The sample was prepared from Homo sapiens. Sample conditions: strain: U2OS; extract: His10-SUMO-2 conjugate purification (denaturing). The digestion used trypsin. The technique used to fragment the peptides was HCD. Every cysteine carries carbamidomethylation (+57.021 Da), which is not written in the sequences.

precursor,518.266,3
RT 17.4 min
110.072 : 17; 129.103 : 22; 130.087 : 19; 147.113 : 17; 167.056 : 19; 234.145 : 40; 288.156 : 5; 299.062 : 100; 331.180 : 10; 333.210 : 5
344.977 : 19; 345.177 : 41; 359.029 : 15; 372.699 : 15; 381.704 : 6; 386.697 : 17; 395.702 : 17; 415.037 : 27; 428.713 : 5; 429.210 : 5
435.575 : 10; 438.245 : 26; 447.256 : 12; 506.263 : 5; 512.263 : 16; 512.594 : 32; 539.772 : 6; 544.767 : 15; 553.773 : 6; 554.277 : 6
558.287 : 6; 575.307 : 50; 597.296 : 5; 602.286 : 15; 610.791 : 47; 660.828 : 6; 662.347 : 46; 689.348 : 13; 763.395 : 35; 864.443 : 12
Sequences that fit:
- (pyro)-QGLRHNTTSQNVSK (prob. 99%)
Modifications: cyclisation to pyroglutamate on the N-terminus; From protein: RNA-binding protein 33 (RBM33, Q96EV2); Residues: 679-692; Precursor neutral mass: 1551.776 Da
Annotation:
- b(5), 575.307
- b(11)++, 610.791
- y(6), 662.347
- b(6)++, 345.177
- y(2), 234.145
- y(7), 763.395
- p-NH3+++, 512.594
- b(4), 438.245
- y(1)-H2O, 129.103
- y(1)-NH3, 130.087
- imm(H), 110.072
- y(1), 147.113
- b(7)++, 395.702
- b(7)-H2O++, 386.697
- p-H2O+++, 512.263
- b(10)-H2O++, 544.767
- b(6), 689.348
- y(8), 864.443
- y(4), 447.256
- b(10)++ iso1, 554.277
- b(10)++, 553.773
- b(5)++, 288.156
- int SQNV, 429.210
- y(3), 333.210